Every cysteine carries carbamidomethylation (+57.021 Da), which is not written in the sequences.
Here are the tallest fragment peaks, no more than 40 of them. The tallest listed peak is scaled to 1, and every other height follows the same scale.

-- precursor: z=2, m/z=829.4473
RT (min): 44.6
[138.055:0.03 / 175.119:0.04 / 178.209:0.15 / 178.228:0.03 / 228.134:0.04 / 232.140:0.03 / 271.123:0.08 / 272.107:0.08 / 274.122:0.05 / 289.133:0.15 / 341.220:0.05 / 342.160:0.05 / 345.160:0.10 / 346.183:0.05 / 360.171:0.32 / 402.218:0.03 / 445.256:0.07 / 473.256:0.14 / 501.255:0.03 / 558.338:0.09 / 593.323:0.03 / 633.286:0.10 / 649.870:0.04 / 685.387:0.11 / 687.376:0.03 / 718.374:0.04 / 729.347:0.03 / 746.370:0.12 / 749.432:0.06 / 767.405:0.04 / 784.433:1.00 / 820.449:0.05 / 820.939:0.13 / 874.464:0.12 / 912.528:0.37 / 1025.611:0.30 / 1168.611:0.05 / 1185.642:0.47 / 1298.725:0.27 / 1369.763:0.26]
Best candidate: CKALCLKPELVNGR
Probability correct: 0.50
Lower-ranked matches: CKALCLKPEIVNGR 0.50
Neutral mass: 1656.880 Da
Interpreted peaks (first sequence):
- 175.119: y1
- 232.140: y2
- 271.123: b2-H2O
- 272.107: b2-NH3
- 274.122: int LC
- 289.133: b2
- 342.160: b3-H2O
- 345.160: int ALC
- 346.183: y3
- 360.171: b3
- 402.218: int CLK
- 445.256: y4
- 473.256: b4
- 558.338: y5
- 593.323: y10 2+
- 633.286: b5
- 649.870: y11 2+
- 685.387: y12 2+
- 687.376: y6
- 718.374: a6
- 729.347: b6-NH3
- 746.370: b6
- 749.432: y13 2+
- 767.405: y7-NH3
- 784.433: y7
- 820.449: parent-H2O 2+
- 820.939: parent-NH3 2+
- 874.464: b7
- 912.528: y8
- 1025.611: y9
- 1168.611: y10-NH3
- 1185.642: y10
- 1298.725: y11
- 1369.763: y12

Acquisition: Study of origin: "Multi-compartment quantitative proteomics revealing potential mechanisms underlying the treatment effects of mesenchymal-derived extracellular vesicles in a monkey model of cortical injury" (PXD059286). This sample is of Macaca mulatta origin. Recorded for this sample: material: depleted plasma; health: cortical injury of primary motor cortex; time: 14 days after injury (before second infusion). The digestion used trypsin. Fragmentation: HCD; instrument: Orbitrap Fusion Lumos.